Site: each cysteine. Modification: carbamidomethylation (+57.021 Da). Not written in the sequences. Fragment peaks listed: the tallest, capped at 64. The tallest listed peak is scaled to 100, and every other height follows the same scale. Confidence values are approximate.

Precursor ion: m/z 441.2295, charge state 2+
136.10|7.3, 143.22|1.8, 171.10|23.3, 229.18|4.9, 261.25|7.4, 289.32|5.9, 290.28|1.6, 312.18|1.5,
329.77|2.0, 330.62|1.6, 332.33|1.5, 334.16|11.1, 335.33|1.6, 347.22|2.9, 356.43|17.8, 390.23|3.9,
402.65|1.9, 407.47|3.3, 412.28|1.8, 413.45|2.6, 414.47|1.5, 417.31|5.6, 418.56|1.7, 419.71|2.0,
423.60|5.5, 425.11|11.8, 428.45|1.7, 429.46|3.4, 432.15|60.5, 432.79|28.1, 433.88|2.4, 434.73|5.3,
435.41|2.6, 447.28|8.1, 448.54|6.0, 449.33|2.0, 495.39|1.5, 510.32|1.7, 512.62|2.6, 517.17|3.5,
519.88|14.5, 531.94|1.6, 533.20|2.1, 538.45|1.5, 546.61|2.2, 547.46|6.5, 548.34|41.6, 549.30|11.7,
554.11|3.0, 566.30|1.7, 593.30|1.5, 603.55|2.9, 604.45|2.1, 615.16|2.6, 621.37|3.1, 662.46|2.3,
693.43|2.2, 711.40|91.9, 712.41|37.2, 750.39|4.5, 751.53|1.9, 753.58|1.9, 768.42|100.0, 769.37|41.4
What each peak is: {"imm(Y)": 136.10, "b2+": 171.10, "y3+": 261.25, "b3+": 334.16, "y6++": 356.43, "b4-H2O+": 417.31, "precursor-H2O++": 432.15, "b4+": 435.41, "y4+": 447.28, "y5+": 548.34, "y5+ 13C": 549.30, "b5+": 621.37, "y6-H2O+": 693.43, "y6+": 711.40, "y6+ 13C": 712.41, "y7-H2O+": 750.39, "y7-H2O+ 13C": 751.53, "y7+": 768.42, "y7+ 13C": 769.37}
Best candidate: IGYTWGGK
Estimated confidence: 99%
Cleavages seen: 5 of 7
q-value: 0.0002
Measured neutral mass: 880.444 Da
Residues whose order the peaks leave open: G6-K8

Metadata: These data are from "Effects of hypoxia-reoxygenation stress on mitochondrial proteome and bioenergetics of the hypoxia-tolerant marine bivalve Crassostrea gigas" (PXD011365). The sample was taken from Magallana gigas. Sample conditions: material: gill mitochondria; extract: phosphoprotein-enriched mitochondrial proteins. Proteolysis was carried out with trypsin. Low-resolution MS/MS; allow 0.5 m/z on fragment masses.